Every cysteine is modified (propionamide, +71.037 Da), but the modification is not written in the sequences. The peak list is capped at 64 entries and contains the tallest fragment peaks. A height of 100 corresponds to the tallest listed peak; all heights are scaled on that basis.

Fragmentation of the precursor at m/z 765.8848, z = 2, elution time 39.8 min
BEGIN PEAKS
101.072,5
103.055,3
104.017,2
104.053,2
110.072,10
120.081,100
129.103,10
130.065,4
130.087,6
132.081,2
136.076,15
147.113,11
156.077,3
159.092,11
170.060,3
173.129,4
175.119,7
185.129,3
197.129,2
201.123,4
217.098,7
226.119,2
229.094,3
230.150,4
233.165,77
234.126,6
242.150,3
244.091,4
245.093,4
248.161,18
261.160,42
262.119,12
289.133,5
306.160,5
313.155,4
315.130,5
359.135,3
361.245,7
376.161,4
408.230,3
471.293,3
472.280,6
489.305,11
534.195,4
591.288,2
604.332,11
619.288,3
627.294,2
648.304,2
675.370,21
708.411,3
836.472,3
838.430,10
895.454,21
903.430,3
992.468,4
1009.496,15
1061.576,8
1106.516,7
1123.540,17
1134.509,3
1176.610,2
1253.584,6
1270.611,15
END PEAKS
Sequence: FLFNNGYADQITK
ID confidence: 0.99
Formula: C71H103N17O21; Monoisotopic mass: 1529.7514 Da; Precursor error: +2.4 ppm; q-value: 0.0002; Neutral mass: 1529.755 Da
Fragment annotation: y1 = 147.113, y2 = 248.161, y3 = 361.245, y4 = 489.305, y5 = 604.332, y6 = 675.370, y7 = 838.430, y8 = 895.454, y9 = 1009.496, y10 = 1123.540, y11 = 1270.611, b2 = 261.160, b3 = 408.230, y1-H2O = 129.103, y1-NH3 = 130.087, y2-H2O = 230.150, y4-H2O = 471.293, y4-NH3 = 472.280, y9-NH3 = 992.468, y10-NH3 = 1106.516, y11-NH3 = 1253.584, y11-NH3 2+ = 627.294, b5-NH3 = 619.288, a2 = 233.165, int NN = 229.094, int FN-CO = 234.126, int QI = 242.150, int DQ = 244.091, int FN = 262.119, int ADQ = 315.130, int FNN = 376.161, imm Q = 101.072, imm F = 120.081, imm Y = 136.076

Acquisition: Cleaved with trypsin. The experiment used Q Exactive as its mass spectrometer.